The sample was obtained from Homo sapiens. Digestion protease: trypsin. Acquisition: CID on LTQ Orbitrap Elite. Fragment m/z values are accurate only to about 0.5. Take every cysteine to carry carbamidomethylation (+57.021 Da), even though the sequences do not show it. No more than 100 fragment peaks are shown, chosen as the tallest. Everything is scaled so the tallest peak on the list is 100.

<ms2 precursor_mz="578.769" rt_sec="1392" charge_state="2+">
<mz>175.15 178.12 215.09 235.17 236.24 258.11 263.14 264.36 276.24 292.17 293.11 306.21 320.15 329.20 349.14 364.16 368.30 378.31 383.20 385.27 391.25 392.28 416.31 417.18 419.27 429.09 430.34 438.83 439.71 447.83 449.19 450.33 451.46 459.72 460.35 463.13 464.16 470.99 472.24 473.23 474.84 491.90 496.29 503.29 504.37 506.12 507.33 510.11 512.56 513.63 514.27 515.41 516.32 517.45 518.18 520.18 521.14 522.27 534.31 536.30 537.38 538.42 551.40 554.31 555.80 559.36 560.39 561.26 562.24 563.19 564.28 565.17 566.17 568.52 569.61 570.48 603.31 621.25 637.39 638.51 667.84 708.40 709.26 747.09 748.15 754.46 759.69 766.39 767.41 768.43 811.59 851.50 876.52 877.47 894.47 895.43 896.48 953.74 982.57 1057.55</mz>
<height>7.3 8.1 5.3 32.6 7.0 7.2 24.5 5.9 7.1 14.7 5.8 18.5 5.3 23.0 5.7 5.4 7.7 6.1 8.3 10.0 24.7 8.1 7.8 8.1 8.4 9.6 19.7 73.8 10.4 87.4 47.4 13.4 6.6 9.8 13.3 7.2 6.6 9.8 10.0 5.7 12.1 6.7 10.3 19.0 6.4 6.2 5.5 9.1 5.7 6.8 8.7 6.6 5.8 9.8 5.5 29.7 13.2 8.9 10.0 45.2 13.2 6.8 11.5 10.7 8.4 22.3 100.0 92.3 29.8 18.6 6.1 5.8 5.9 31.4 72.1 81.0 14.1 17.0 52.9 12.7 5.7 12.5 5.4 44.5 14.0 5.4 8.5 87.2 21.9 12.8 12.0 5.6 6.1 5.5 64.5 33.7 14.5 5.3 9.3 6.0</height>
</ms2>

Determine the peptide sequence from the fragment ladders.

The neutral mass calculated from the precursor m/z 578.769 and charge 2+ is 1155.523 Da.

From a start of water plus a proton (19.018), the y ions read from the C-terminal end:
y1 175.15: +156.13 = R
y2 306.21: +131.06 = M
y? 449.19: +142.98 = an unassigned stretch
y? 536.30: +87.11 = S
y? 637.39: +101.09 = T
y? 766.39: +129.00 = E
y? 894.47: +128.08 = K/Q
y? 1057.55: +163.08 = Y
From: last y ion; to: whole peptide (MH+); difference: 98.98 = V

We read the b series from the N-terminus, starting from a proton (1.007):
b2 263.14: +262.13 = a gap consistent with D + F, or D + M(+15.99), or M + M, or V + Y
b3 391.25: +128.11 = K/Q
b5 621.25: +230.00 = a gap consistent with D + D, or E + T, or M + V
b6 708.40: +87.15 = S
b? 851.50: +143.10 = an unassigned stretch
b? 982.57: +131.07 = M
MH+ minus water minus the last b ion: 155.95 = R

These singly charged ions give only part of the sequence: VY(K/Q)ETS<gap 143.10>MR.

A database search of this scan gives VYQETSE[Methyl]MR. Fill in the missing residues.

143.10: E[Methyl], 143.058 by calculation
Its calculated mass is 1155.523 Da, and the precursor gives 1155.523.

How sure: 90%
Peak identities: y1 (175.15), y2 (306.21), y3 (449.19), y4 (536.30), y5 (637.39), y6 (766.39), y7 (894.47), y7^2 (447.83), y8 (1057.55), b2 (263.14), b3 (391.25), b5 (621.25), b6 (708.40), b7 (851.50), b8 (982.57), y7-18 (876.52), b4-17 (503.29), b5-18 (603.31), a2 (235.17), prec-18^2 (569.61), b3 isotope (392.28), y3 isotope (450.33), b4-17 isotope (504.37), y4 isotope (537.38), y5 isotope (638.51), b6 isotope (709.26), y6 isotope (767.41), y7 isotope (895.43)